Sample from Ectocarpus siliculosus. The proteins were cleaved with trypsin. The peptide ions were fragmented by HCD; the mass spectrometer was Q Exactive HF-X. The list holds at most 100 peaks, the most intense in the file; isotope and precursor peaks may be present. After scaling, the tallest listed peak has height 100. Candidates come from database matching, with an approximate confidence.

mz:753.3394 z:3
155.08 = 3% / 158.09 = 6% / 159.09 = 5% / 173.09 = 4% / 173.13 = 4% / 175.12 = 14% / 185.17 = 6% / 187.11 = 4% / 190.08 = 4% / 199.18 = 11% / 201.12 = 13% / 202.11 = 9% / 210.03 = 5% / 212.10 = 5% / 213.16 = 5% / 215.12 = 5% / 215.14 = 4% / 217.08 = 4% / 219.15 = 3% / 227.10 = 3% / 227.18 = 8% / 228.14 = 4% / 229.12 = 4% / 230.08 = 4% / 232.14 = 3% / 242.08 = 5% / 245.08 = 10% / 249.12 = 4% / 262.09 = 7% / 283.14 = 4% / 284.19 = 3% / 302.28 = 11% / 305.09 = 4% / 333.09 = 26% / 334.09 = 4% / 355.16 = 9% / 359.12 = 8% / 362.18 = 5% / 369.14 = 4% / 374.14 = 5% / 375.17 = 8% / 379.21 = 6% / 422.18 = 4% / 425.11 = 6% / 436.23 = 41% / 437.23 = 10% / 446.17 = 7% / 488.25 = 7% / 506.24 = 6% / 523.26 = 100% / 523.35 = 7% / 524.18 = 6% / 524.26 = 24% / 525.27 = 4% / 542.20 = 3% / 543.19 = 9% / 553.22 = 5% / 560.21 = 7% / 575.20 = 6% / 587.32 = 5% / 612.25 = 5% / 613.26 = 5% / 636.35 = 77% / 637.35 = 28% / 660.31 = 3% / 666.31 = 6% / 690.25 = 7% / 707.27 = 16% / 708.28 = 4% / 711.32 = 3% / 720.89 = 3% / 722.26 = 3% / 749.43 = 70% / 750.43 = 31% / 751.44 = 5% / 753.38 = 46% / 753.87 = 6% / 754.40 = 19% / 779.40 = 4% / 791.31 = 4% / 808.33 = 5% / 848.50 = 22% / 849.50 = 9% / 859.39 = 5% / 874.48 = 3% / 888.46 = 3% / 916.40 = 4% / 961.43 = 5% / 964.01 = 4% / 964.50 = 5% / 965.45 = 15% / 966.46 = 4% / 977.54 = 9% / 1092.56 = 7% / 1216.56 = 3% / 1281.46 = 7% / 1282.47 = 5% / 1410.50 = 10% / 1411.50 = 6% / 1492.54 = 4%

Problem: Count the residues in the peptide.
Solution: Peptide length = 20 residues.

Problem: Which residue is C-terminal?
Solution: R (arginine).

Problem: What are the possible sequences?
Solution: DGC(cam)LNFTDENDEVLISGFGR
Confidence: 0.99
Alternative assignments: nothing close

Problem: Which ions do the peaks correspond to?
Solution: {"175.12": "y1", "232.14": "y2", "379.21": "y3", "436.23": "y4", "523.26": "y5", "636.35": "y6", "749.43": "y7", "848.50": "y8", "977.54": "y9", "1092.56": "y10", "333.09": "b3", "446.17": "b4", "560.21": "b5", "707.27": "b6", "808.33": "b7", "1281.46": "b11", "1410.50": "b12", "158.09": "y1-17", "215.12": "y2-17", "362.18": "y3-17", "506.24": "y5-17", "542.20": "b5-18", "543.19": "b5-17", "690.25": "b6-17", "791.31": "b7-17", "1492.54": "b13-17", "305.09": "a3", "173.13": "internal IS-28", "185.17": "internal VL-28", "199.18": "internal LI-28", "201.12": "internal IS", "213.16": "internal VL", "217.08": "internal TD", "227.18": "internal LI", "228.14": "internal LN", "230.08": "internal ND", "245.08": "internal DE", "249.12": "internal FT", "359.12": "internal DEN", "334.09": "b3 M+1", "437.23": "y4 M+1", "524.26": "y5 M+1", "525.27": "y5 M+2", "637.35": "y6 M+1", "708.28": "b6 M+1", "750.43": "y7 M+1", "751.44": "y7 M+2", "849.50": "y8 M+1", "1282.47": "b11 M+1", "1411.50": "b12 M+1"}

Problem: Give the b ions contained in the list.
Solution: b3, b4, b5, b6, b7, b11 and b12.

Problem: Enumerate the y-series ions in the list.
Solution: y1, y2, y3, y4, y5, y6, y7, y8, y9 and y10.